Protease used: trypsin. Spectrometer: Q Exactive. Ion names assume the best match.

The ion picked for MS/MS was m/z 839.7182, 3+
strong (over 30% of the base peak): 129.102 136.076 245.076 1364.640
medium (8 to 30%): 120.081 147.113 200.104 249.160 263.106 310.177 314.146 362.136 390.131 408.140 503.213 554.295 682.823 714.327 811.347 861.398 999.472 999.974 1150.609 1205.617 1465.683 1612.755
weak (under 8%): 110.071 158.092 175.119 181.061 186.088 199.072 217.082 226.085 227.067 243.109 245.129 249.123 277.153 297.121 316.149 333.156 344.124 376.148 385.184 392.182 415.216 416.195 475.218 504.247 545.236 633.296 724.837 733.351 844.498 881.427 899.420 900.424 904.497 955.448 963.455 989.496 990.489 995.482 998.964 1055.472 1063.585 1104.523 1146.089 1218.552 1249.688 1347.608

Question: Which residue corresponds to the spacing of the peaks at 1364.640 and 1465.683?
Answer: Delta = 101.043; match: threonine (T) (residue mass 101.048).

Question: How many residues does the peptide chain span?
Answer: The peptide has 20 residues.

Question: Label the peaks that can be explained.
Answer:
120.081 → immonium F
129.102 → y1-18
136.076 → immonium Y
147.113 → y1
158.092 → int(NA-28)
186.088 → int(NA)
200.104 → int(AQ)
217.082 → a2
227.067 → b2-18
243.109 → int(QN)
245.076 → b2
245.129 → int(PF)
249.123 → int(FT)
249.160 → int(YL-28)
277.153 → int(YL)
310.177 → y2
314.146 → int(AQN)
333.156 → int(NAF)
376.148 → int(PYD)
385.184 → int(AQNA)
390.131 → b3-18
392.182 → int(DYL)
408.140 → b3
503.213 → b4-18
504.247 → int(PYDK)
554.295 → y4
682.823 → y10^2
714.327 → y5
724.837 → y11-17^2
733.351 → y11^2
811.347 → int(PYDKFC(+57.02))
861.398 → y6
899.420 → y14^2
963.455 → y15^2
989.496 → y7
998.964 → y16^2
999.472 → y16^2 isotope
999.974 → y16^2 2nd isotope
1104.523 → y8
1347.608 → y10-17
1364.640 → y10
1465.683 → y11
1612.755 → y12

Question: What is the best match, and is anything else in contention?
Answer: EDYLAQNAFTPYDKFC(+57.02)PFYK [firm, 99%]